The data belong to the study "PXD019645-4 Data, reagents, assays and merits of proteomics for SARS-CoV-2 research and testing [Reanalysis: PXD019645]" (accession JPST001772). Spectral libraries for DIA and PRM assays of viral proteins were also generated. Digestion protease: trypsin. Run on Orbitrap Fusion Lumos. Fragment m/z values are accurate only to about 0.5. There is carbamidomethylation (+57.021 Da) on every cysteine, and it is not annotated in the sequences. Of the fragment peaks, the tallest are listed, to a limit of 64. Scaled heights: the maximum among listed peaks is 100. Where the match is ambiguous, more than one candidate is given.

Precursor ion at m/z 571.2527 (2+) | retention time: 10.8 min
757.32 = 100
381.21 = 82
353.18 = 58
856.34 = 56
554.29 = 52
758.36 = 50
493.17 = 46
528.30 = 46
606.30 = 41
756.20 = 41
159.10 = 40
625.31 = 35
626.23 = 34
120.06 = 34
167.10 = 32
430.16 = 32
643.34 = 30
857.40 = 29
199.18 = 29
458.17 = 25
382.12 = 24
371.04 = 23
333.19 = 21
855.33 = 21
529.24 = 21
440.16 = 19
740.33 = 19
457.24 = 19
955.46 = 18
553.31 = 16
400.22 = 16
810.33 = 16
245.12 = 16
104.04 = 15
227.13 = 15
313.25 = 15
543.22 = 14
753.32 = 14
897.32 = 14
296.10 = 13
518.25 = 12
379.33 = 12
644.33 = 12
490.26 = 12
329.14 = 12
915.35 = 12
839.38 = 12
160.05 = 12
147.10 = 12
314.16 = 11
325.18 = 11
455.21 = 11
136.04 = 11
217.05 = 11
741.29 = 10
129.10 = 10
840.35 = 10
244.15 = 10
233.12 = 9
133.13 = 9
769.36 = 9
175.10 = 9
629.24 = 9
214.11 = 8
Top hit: EDSGFICWK (confidence 50%); alternatively EDSGFLCWK (confidence 50%)
Peak assignments, taking the likeliest candidate: 147.10 (y1), 333.19 (y2), 493.17 (y3), 606.30 (y4), 753.32 (y5), 810.33 (y6), 897.32 (y7), 245.12 (b2), 129.10 (y1-H2O), 227.13 (b2-H2O), 371.04 (b4-H2O), 518.25 (b5-H2O), 217.05 (a2), 120.06 (immonium F), 159.10 (immonium W)